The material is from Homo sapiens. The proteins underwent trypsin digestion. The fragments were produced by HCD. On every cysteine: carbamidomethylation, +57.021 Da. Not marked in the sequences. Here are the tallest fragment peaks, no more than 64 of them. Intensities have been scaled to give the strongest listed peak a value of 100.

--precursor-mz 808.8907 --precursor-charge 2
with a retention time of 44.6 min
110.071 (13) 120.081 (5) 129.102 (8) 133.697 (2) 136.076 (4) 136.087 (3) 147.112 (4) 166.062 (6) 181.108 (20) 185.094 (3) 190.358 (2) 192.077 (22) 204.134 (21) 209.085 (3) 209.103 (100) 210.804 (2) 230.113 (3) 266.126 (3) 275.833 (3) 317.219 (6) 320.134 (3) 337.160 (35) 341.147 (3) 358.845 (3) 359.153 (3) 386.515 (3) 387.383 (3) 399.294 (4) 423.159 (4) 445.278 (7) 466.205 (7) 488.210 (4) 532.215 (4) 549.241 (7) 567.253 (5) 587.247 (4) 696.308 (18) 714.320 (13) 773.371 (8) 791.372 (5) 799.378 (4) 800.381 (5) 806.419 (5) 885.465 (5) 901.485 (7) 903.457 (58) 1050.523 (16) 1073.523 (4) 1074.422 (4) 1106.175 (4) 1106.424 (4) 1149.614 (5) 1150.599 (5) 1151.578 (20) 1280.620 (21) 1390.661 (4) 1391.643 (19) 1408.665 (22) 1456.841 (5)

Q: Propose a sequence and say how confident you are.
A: AHQETFPSLCQ(+0.98)LGK
How sure: very high

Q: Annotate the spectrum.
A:
  147.112 y1
  204.134 y2
  317.219 y3
  903.457 y8
  1050.523 y9
  1151.578 y10
  1280.620 y11
  1408.665 y12
  773.371 y13(2+)
  209.103 b2
  337.160 b3
  466.205 b4
  567.253 b5
  714.320 b6
  129.102 y1-H2O
  1390.661 y12-H2O
  1391.643 y12-NH3
  320.134 b3-NH3
  549.241 b5-H2O
  696.308 b6-H2O
  181.108 a2
  800.381 p-NH3(2+)
  185.094 internal PS
  266.126 internal HQ
  341.147 internal QET-H2O
  359.153 internal QET
  587.247 internal PSLCQ(+0.98)
  110.071 imm(H)
  120.081 imm(F)

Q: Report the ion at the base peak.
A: You are looking at b2 at m/z 209.103, which corresponds to the first 2 residues (AH), charge 1+.

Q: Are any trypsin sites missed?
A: No.

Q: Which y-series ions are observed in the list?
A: y1, y2, y3, y8, y9, y10, y11, y12 and y13.

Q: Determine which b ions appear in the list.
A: b2, b3, b4, b5 and b6.